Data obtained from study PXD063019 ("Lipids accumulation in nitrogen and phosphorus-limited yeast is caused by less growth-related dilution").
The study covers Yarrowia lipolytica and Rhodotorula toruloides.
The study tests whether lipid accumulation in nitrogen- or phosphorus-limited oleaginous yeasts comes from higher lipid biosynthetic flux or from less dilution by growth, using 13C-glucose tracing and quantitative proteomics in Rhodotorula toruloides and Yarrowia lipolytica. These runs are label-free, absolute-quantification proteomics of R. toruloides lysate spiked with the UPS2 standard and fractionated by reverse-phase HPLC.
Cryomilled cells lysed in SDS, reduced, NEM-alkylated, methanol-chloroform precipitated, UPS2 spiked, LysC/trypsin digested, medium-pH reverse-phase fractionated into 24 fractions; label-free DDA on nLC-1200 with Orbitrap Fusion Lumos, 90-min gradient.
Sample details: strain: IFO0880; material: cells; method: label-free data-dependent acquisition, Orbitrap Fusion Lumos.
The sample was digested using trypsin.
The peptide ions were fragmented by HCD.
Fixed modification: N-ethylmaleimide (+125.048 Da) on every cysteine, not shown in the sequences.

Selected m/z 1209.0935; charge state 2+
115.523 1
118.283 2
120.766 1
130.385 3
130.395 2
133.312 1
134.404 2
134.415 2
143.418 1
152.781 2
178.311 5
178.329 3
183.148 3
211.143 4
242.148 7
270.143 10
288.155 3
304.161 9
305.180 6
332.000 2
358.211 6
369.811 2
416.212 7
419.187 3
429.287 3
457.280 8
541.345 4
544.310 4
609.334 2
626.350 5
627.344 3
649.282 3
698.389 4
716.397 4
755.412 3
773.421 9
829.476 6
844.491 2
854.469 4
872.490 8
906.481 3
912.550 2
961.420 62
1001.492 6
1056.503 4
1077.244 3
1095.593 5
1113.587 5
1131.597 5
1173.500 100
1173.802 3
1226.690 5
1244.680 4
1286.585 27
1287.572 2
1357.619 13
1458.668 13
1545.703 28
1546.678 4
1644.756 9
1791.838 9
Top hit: SSLQPIFVSTALPDPSQTEDER
Confidence: very high, 99%
Next best: none close
Mods: none | Chemical formula: C104H165N27O39 | Precursor mass error: -1.4 ppm | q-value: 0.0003 | Precursor neutral mass: 2416.172 Da | Residues the ladder does not order: S1-L3, P5-I6, P13-D14, P15-Q17, T18-E19, E21-R22
Labelled peaks:
ion	m/z
internal PI-CO	183.148
internal PI	211.143
internal LQ	242.148
b(3)-H2O	270.143
b(3)	288.155
y(2)	304.161
internal PIF	358.211
b(4)	416.212
y(3)	419.187
internal PIFV	457.280
internal PIFVS	544.310
b(6)	626.350
y(5)	649.282
b(7)-H2O	755.412
b(7)	773.421
a(8)	844.491
b(8)-H2O	854.469
b(8)	872.490
y(8)	961.420
y(18)^2+	1001.492
y(19)-H2O^2+	1056.503
b(11)-H2O	1113.587
b(11)	1131.597
y(10)	1173.500
b(12)-H2O	1226.690
b(12)	1244.680
y(11)	1286.585
y(12)	1357.619
y(13)	1458.668
y(14)	1545.703
y(15)	1644.756
y(16)	1791.838